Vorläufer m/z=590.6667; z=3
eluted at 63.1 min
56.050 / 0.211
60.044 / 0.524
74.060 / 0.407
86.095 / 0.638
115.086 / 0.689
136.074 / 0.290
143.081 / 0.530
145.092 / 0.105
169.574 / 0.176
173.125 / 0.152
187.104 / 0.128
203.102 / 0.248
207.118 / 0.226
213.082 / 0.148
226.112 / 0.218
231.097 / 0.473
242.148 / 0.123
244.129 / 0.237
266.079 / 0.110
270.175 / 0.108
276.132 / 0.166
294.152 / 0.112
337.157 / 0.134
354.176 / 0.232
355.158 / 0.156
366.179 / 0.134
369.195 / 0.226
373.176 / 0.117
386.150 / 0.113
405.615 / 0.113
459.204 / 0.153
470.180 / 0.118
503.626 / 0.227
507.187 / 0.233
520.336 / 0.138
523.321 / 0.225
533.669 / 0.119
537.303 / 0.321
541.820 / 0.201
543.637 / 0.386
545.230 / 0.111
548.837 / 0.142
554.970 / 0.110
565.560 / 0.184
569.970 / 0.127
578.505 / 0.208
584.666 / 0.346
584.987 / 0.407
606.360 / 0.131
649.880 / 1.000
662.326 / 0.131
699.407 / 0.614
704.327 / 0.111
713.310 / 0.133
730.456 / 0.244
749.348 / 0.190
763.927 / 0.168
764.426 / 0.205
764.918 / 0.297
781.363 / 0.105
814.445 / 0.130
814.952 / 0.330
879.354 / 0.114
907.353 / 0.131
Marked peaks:
  730.456 y6
  520.336 y9++
  548.837 y10++
  606.360 y11++
  649.880 y12++
  699.407 y13++
  763.927 y14++
  814.445 y15++
  143.081 b2
  244.129 b3
  373.176 b4
  355.158 b4-H2O
  713.310 b8-H2O
  115.086 a2
  584.666 p-H2O+++
  584.987 p-NH3+++
  60.044 imm. S
  74.060 imm. T
  86.095 imm. L/I
  764.426 y14++ isotope
Proposed sequence: AATEVSDGPVLSLINKR (prob. 99%)
PTMs: none | Molecular formula: C76H132N22O26 | Mass error: +5.6 ppm | Share of listed intensity explained: 46% | Bond coverage: 8 of 16 | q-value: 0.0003 | Precursor neutral mass: 1768.978 Da

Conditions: The material is from Morus alba. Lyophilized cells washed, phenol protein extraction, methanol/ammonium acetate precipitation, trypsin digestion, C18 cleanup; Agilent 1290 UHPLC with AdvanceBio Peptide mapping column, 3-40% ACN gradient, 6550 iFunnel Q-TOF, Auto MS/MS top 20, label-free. Proteins were subjected to digestion with trypsin. Instrument: 6550 iFunnel Q-TOF LC/MS; fragmentation: CID.